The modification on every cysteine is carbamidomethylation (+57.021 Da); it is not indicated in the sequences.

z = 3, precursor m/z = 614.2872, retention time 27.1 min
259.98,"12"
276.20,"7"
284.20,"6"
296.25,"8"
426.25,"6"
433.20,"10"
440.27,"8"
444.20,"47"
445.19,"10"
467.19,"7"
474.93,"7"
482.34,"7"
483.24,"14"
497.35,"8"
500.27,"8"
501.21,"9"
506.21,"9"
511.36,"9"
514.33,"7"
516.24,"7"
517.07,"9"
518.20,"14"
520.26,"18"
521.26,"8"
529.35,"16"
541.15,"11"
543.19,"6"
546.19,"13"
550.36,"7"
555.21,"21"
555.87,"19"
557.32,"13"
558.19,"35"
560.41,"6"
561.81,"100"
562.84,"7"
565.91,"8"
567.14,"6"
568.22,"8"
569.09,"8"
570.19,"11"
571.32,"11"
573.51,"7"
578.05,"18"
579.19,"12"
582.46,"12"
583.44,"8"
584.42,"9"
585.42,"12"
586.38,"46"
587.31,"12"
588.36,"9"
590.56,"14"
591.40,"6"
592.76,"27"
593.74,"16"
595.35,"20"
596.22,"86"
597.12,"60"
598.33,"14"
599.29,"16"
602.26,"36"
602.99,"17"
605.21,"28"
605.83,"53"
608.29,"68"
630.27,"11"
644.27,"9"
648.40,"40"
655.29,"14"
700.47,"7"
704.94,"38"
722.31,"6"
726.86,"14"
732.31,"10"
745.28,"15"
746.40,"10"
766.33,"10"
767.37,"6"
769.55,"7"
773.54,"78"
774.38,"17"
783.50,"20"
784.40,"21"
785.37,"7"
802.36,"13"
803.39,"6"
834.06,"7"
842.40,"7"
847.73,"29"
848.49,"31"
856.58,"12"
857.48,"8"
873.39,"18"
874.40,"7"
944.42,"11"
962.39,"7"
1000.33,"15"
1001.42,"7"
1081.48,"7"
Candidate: ASHHIGEFCFHEIEK
Match probability: 99%
PTMs: only the fixed ones
Intensity explained: 32%
Backbone bonds with an ion: 11 of 14
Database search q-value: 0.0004
Termini: one end was not made by the enzyme
Order taken from the database: A1-S2, G6-E7, E14-K15
Ion assignments:
276.20	y2
518.20	y4
655.29	y5
802.36	y6
962.39	y7
555.21	y8++
648.40	y10++
704.94	y11++
773.54	y12++
561.81	y13+++
296.25	b3
433.20	b4
546.19	b5
732.31	b7
440.27	b8++
520.26	b9++
726.86	b12++
783.50	b13++
500.27	y4-H2O
501.21	y4-NH3
784.40	y6-H2O
608.29	prec-H2O+++
803.39	y6 M+1

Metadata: Conditions of this sample: run type: standard; material: synthetic tryptic peptide pool. Instrument = Orbitrap Fusion ETD; fragmentation = CID. Fragment tolerance: 0.5 m/z. The peptides are synthetic standards.